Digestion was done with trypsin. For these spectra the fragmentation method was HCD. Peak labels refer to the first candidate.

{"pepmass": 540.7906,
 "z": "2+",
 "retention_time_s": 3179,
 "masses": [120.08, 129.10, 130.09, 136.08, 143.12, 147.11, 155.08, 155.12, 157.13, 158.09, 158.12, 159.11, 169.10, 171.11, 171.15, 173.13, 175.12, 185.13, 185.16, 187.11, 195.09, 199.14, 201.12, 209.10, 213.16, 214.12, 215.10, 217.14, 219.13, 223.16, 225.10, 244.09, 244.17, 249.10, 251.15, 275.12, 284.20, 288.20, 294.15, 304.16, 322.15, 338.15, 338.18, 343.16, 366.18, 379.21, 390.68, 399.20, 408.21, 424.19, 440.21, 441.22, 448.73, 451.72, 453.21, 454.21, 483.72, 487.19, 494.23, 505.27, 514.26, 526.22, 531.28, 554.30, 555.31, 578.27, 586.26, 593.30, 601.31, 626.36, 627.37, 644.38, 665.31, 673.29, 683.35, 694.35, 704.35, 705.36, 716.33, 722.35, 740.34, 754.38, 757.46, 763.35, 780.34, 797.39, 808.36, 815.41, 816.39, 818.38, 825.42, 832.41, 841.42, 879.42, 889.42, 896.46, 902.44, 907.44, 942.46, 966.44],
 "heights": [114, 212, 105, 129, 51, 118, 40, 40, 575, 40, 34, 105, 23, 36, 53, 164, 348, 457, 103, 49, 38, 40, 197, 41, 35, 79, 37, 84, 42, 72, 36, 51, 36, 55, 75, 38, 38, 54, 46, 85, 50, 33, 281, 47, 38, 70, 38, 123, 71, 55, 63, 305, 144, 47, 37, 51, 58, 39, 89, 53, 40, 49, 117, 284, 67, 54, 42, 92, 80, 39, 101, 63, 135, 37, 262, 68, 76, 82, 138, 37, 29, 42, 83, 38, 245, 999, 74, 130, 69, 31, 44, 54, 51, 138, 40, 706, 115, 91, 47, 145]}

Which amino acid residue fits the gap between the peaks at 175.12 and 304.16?
Delta = 129.04; match: glutamate (E) (residue mass 129.04).

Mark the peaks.
175.12 y1 +R
304.16 y2 +E
441.22 y3 +H
554.30 y4 +L
683.35 y5 +Q[+0.9840]
797.39 y6 +N
399.20 y6²⁺
896.46 y7 +V
448.73 y7²⁺
505.27 y8²⁺ +L
185.13 b2 +AL
284.20 b3 +V
158.09 y1-NH3
424.19 y3-NH3
157.13 a2
185.16 internal-LV-CO
213.16 internal-LV
214.12 internal-VN
223.16 internal-LH-CO
244.09 internal-NQ[+0.9840]
251.15 internal-LH
343.16 internal-VNQ[+0.9840]
494.23 internal-NQ[+0.9840]LH

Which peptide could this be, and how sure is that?
ALVNQ[+0.9840]LHER (very strong)

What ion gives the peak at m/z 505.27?
The peak at m/z 505.27 is the ion y8²⁺, which here means the last 8 residues (LVNQLHER), charge 2+.

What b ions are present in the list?
b2 and b3.